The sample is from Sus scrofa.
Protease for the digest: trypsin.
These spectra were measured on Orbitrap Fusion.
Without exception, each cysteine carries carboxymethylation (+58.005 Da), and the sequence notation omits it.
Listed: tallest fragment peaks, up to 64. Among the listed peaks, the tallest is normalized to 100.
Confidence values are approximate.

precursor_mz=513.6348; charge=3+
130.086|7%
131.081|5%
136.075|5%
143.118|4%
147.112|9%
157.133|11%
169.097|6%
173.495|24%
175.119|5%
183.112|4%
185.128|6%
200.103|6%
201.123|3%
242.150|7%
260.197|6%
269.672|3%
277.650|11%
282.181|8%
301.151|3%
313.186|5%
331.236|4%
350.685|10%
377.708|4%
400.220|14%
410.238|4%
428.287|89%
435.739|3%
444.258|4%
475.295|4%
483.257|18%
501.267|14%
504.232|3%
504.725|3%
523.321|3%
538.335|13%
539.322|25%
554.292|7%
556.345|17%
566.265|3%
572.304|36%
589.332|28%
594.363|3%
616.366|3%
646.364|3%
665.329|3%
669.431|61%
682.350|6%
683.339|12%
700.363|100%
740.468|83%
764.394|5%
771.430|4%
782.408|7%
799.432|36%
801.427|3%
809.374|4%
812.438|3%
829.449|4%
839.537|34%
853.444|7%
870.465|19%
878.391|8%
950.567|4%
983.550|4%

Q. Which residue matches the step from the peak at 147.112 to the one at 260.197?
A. Gap: 113.085 | Match: leucine or isoleucine (L/I) | Residue mass: 113.084

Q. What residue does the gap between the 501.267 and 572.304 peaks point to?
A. Gap of 71.037 observed, consistent with residue mass 71.037 for alanine (A).

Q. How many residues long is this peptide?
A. A total of 15 residues.

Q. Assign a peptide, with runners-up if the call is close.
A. KGDVTAQVALQPALK
Match confidence: secure, 99%

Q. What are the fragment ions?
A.
y(1)-NH3: 130.086
y(1): 147.112
int. AL-CO: 157.133
b(2)-NH3: 169.097
int. VT-H2O: 183.112
int. AL: 185.128
int. AQ: 200.103
int. VT: 201.123
int. LQ: 242.150
y(2): 260.197
b(6)-H2O^2: 277.650
int. PAL: 282.181
b(3): 301.151
int. ALQ: 313.186
y(3): 331.236
b(7)^2: 350.685
b(4): 400.220
int. ALQP: 410.238
y(4): 428.287
b(9)^2: 435.739
b(5)-H2O: 483.257
b(5): 501.267
y(5)-NH3: 539.322
b(6)-H2O: 554.292
y(5): 556.345
b(6): 572.304
y(6): 669.431
b(7)-H2O: 682.350
b(7)-NH3: 683.339
b(7): 700.363
y(7): 740.468
b(8)-NH3: 782.408
b(8): 799.432
y(8): 839.537
b(9)-NH3: 853.444
b(9): 870.465
y(9)-NH3: 950.567
b(10): 983.550

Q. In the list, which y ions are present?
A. y1, y2, y3, y4, y5, y6, y7 and y8.

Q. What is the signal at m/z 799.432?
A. The signal at m/z 799.432 is annotated b(8): the first 8 residues (KGDVTAQV), charge 1+.